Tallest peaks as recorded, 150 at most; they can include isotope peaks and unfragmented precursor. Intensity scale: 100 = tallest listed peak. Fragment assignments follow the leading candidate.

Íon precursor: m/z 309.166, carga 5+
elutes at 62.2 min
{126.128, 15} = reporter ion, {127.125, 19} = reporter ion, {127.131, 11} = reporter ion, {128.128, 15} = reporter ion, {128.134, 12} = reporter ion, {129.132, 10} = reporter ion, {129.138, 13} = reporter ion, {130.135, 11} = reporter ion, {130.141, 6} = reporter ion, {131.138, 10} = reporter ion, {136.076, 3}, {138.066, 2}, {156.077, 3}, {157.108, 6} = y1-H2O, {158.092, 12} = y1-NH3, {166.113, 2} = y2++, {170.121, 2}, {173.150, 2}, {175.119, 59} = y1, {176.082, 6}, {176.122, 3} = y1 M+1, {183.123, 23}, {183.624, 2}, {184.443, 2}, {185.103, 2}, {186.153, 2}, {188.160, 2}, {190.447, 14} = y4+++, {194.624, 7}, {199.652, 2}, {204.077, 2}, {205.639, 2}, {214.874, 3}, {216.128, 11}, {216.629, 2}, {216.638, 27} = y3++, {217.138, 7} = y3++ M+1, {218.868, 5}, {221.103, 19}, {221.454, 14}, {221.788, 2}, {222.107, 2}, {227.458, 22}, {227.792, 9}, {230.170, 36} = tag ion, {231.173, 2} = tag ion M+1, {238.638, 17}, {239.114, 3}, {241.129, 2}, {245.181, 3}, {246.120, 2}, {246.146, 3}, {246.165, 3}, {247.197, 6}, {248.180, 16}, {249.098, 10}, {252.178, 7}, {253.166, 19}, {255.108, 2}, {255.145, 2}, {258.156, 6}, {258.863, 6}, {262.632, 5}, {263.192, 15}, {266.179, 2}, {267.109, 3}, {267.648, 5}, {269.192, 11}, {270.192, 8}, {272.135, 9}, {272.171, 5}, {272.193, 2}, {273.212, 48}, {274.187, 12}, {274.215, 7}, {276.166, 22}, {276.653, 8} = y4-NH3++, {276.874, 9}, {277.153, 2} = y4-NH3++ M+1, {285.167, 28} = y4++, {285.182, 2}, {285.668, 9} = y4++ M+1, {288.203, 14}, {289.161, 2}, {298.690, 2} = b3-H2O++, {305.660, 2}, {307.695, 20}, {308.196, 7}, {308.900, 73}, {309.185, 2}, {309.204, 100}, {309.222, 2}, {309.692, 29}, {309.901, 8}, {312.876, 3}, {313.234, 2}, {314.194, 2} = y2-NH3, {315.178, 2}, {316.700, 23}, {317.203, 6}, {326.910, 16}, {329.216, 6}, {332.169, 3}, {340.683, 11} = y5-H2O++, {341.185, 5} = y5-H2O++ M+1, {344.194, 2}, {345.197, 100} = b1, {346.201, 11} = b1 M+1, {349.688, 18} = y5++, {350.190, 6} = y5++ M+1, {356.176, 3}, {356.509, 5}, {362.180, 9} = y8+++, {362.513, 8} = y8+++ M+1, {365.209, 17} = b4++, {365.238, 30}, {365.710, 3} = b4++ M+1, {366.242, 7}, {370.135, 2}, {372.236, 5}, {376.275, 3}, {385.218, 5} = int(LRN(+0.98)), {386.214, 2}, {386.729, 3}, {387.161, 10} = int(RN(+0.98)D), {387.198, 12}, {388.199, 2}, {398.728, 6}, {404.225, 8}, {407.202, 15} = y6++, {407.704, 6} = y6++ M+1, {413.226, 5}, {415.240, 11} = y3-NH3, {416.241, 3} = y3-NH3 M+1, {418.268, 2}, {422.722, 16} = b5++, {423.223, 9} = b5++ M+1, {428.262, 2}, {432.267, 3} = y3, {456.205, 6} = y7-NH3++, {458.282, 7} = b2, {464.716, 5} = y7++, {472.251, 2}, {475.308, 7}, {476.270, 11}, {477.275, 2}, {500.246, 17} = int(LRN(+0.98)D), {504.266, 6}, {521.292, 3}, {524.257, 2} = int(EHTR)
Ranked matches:
1. (+229.16)-DLRN(+0.98)DEHTRR (0.98)
Calculated mass: 1540.7909 Da | Intensity explained: 42% | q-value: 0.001 | Protein match: Transforming protein RhoA (RHOA, P61586) | Residues: 120-129 | Taxon: Homo sapiens

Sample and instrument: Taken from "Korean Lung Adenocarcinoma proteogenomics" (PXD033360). The sample analysed here came from Homo sapiens. The sample: material: lung tissue; clinical group: never-smoker lung adenocarcinoma without EGFR or ALK alteration; extract: tryptic peptides, high-pH reversed-phase fraction, global proteome; fraction: 10. Enzyme used for proteolysis: trypsin. Instrument: Q Exactive (fragmentation by HCD).